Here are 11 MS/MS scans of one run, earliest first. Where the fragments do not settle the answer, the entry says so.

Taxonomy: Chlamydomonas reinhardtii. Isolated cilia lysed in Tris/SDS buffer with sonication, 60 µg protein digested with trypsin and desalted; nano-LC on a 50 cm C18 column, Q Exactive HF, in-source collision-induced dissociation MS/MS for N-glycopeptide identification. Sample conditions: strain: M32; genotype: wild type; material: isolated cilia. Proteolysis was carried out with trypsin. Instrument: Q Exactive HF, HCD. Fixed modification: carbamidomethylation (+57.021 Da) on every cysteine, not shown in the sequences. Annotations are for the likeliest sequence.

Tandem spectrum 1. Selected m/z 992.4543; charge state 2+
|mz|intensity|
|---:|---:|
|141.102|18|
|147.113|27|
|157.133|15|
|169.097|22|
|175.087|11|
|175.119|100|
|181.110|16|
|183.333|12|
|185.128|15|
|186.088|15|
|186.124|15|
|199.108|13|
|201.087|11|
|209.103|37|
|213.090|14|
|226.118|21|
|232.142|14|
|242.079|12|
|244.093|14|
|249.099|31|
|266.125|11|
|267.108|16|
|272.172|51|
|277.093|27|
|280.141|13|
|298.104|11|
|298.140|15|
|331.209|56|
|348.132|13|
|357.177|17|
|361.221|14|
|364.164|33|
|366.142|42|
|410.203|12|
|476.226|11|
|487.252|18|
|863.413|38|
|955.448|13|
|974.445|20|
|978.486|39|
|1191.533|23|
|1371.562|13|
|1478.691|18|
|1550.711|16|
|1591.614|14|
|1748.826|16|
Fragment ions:
175.119 y1
199.108 a2
232.142 y2
280.141 int HAA
331.209 y3
364.164 b3
978.486 y8
1478.691 y13
Proposed peptide: PEHAAAEGQDWFAQDVGR 80%

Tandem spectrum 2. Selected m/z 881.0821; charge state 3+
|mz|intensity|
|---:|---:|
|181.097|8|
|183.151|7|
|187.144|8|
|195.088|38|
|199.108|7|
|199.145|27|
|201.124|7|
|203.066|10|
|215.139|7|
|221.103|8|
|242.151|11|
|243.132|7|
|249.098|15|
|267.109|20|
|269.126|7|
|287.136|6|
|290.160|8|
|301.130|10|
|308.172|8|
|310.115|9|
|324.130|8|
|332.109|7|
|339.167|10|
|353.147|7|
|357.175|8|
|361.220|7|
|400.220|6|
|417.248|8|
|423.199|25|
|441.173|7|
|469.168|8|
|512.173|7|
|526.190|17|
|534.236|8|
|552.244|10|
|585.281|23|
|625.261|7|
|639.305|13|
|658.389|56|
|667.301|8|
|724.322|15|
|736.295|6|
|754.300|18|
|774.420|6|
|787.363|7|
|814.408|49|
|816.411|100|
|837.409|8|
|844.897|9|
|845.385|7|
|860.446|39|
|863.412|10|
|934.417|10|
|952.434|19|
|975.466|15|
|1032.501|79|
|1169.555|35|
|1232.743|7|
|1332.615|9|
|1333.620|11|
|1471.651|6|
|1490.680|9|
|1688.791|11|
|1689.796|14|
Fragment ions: -
Proposed peptide: unidentified

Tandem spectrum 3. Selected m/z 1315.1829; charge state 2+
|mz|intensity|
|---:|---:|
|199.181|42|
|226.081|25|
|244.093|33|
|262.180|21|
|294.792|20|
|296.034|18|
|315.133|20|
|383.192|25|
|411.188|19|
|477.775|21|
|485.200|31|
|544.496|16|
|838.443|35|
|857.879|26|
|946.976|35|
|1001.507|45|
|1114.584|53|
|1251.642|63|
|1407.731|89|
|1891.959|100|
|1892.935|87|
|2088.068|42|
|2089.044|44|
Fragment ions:
199.181 a2
226.081 int EN-18
244.093 int EN
315.133 int ENA
485.200 int PSAND
838.443 y8
1001.507 y9
1114.584 y10
1251.642 y11
1407.731 y13
1891.959 y18
2088.068 y20
Proposed peptide: LLENAPVPSANDGVHLYGTSFATVR isolated at M+1 70% / LLENAPVPSAN(deam)DGVHLYGTSFATVR 15%
Species: Chlamydomonas reinhardtii

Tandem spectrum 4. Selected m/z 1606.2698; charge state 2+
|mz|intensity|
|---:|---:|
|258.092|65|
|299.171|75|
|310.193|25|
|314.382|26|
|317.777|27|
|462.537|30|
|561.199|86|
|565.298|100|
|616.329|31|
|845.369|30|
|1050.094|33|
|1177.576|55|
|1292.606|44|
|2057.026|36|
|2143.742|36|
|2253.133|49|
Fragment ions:
258.092 int PC
299.171 b3
561.199 int PCTSD
565.298 y5
1177.576 y11
1292.606 y12
2253.133 y21
Proposed peptide: LANVPCTSDPVSTNTFTLDNGNIVDTTTSR isolated at M+1 60%

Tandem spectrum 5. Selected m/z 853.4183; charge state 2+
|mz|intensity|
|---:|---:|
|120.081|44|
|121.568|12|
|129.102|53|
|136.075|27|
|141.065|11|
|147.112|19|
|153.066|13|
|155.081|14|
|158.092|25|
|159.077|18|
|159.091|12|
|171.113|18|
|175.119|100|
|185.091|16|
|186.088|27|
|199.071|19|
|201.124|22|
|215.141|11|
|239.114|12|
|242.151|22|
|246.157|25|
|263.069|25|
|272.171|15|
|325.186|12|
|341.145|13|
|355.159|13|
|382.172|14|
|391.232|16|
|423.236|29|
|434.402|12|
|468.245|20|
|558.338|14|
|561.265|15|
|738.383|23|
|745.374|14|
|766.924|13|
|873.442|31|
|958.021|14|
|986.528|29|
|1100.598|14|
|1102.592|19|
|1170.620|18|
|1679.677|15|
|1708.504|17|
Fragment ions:
158.092 y1-17
175.119 y1
199.071 b2-64
242.151 int IGA
246.157 y2
263.069 b2
561.265 y5
873.442 y9
986.528 y10
Proposed peptide: M(ox)DSANALIGALAGEEAR isolated at M+1 75% / M(ox)DSAN(deam)ALIGALAGEEAR 10%

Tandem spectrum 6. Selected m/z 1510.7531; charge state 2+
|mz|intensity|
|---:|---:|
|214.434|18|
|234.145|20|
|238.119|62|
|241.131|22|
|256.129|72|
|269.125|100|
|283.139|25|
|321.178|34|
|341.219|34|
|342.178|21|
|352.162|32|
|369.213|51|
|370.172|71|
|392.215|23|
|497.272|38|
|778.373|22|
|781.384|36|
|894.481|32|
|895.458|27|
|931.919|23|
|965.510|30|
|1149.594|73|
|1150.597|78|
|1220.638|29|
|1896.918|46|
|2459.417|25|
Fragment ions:
234.145 y2
238.119 int PSA-18
256.129 int PSA
269.125 int PGN
283.139 int PGAG
321.178 y3
369.213 int PSAL
370.172 int PGNT
392.215 y4
497.272 int PSALQ
778.373 b9-17
781.384 y7
894.481 y8
965.510 y9
1149.594 y11
1150.597 y11+i
1220.638 b13
Proposed peptide: GLPGNTPSALQSPGAGTYEAPSALFNQASSK isolated at M+2 45% / GLPGN(deam)TPSALQSPGAGTYEAPSALFNQASSK isolated at M+1 40%
Species: Chlamydomonas reinhardtii

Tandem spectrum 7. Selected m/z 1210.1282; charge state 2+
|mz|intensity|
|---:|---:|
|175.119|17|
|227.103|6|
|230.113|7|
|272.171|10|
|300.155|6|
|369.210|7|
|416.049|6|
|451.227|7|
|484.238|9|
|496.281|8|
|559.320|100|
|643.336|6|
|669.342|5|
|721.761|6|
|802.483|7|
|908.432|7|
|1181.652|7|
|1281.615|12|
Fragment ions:
175.119 y1
227.103 int PE
300.155 int EGL
484.238 b5
559.320 y5
1281.615 y15
Proposed peptide: SPEGLVLAAALDAPGPGGGGGDPSLSR isolated at M+1 60%

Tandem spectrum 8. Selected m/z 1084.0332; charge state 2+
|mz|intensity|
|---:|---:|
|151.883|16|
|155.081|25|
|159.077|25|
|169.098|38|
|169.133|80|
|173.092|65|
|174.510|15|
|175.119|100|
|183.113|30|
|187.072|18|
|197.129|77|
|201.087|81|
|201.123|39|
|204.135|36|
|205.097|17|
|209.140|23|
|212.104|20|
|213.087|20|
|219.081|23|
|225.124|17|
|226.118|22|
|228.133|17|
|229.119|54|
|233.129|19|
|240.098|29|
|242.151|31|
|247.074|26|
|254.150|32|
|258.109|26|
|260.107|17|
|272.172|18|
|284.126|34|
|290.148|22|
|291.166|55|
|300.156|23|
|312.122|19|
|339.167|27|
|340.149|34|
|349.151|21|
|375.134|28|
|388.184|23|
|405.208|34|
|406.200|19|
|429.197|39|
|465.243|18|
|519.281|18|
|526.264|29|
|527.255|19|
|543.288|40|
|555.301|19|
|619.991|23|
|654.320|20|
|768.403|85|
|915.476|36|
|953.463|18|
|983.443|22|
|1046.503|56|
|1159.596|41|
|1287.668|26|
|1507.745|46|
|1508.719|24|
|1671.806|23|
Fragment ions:
175.119 y1
201.123 a2
229.119 b2
254.150 int PGV
284.126 int DAP
290.148 y2
300.156 b3
349.151 int GYQ
526.264 y5-17
543.288 y5
654.320 y6-17
768.403 y7
915.476 y8
1046.503 y9
1159.596 y10
1287.668 y11
1507.745 y13
Proposed peptide: LDAPVYGYQLMFPQPGVDR isolated at M+1 85% / LDAPVYGYQ(deam)LMFPQPGVDR 15%
Theoretical neutral mass: 2165.0616 Da | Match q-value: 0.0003 | Species: Chlamydomonas reinhardtii | Order taken from the database: L1-D2, P4-Y6, G7-Y8, P13-Q14, P15-V17

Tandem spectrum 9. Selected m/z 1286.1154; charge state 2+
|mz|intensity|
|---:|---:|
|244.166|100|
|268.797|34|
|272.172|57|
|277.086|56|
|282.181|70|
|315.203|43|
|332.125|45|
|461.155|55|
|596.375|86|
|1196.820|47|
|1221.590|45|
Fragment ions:
244.166 y2
277.086 int M(ox)E
282.181 int PAL
315.203 y3
332.125 b3
461.155 b4-18
596.375 y6
Proposed peptide: EAMM(ox)ELLDQLEAENPEDPALAPK isolated at M+1 55%

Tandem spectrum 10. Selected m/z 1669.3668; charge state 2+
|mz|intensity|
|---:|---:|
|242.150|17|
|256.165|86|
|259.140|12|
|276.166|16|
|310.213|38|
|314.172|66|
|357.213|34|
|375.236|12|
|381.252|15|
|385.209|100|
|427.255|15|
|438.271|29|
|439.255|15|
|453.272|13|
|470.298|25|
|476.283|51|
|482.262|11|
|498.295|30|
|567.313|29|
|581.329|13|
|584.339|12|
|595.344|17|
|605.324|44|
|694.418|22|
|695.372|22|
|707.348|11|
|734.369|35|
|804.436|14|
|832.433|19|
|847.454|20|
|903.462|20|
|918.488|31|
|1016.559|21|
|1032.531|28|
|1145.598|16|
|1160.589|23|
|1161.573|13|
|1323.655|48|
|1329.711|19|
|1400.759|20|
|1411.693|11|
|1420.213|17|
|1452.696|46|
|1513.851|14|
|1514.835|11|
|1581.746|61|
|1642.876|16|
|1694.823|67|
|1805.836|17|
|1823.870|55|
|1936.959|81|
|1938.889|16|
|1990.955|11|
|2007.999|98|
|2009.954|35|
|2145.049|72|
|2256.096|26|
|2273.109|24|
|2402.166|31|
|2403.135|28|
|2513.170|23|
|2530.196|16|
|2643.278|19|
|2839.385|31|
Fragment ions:
242.150 int LQ
256.165 b3
259.140 y2-17
276.166 y2
310.213 int LPV
314.172 int LAE
357.213 a4
375.236 y3
385.209 b4
427.255 int LAEL
438.271 int PVLQ
439.255 int ELPV
470.298 a5
476.283 y4
498.295 b5
567.313 int PVLQE
595.344 b6
605.324 y5
694.418 b7
695.372 int PVLQEQ
734.369 y6
847.454 y7
918.488 y8
1032.531 y9
1160.589 y10
1323.655 y11
1329.711 b12
1400.759 b13
1411.693 y24-17^2
1420.213 y24^2
1452.696 y12
1513.851 b14
1581.746 y13
1642.876 b15
1694.823 y14
1805.836 y15-18
1823.870 y15
1936.959 y16
1990.955 y17-17
2007.999 y17
2145.049 y18
2256.096 y19-17
2273.109 y19
2402.166 y20
2513.170 y21-17
2530.196 y21
2643.278 y22
2839.385 y24
Proposed peptide: ALAELPVLQEQHALEIEEYQNAIEETVTR isolated at M+1 99%
Theoretical neutral mass: 3335.6885 Da | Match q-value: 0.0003 | Species: Chlamydomonas reinhardtii | Order taken from the database: A1-A3, T28-R29

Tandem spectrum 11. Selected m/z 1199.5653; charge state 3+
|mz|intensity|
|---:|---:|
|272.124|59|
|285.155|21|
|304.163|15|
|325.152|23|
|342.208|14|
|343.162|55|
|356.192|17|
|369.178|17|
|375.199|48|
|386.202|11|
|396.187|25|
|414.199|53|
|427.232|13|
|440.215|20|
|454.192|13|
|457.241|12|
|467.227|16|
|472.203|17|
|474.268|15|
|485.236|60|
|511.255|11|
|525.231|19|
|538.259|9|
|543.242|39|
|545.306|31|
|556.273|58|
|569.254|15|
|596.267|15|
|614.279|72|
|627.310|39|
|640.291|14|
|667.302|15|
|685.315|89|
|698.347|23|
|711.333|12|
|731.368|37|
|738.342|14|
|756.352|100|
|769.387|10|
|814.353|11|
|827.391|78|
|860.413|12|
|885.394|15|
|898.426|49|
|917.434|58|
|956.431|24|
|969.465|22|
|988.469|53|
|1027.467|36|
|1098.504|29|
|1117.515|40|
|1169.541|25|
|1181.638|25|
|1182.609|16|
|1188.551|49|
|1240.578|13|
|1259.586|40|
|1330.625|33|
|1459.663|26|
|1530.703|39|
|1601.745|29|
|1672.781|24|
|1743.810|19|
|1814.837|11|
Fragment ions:
272.124 int AAE
285.155 int AAAA
304.163 y2
325.152 b4-18
343.162 b4
375.199 y3
386.202 a5
396.187 b5-18
414.199 b5
457.241 y4-17
474.268 y4
525.231 b6-18
543.242 b6
545.306 y5
596.267 b7-18
614.279 b7
667.302 b8-18
685.315 b8
731.368 y7
738.342 b9-18
756.352 b9
827.391 b10
860.413 y8
898.426 b11
917.434 y9
988.469 y10
1027.467 b12
1098.504 b13
1117.515 y11
1169.541 b14
1188.551 y12
1240.578 b15
1259.586 y13
1330.625 y14
1459.663 y15
1530.703 y16
1601.745 y17
1672.781 y18
1743.810 y19
1814.837 y20
Proposed peptide: AAAEAEAAAAAEAAAEAAAEAAAAAAEAAAEAGEGEAVAER 90%
Theoretical neutral mass: 3595.6510 Da | Order taken from the database: A1-E4, E16-A21, G35-E36, E40-R41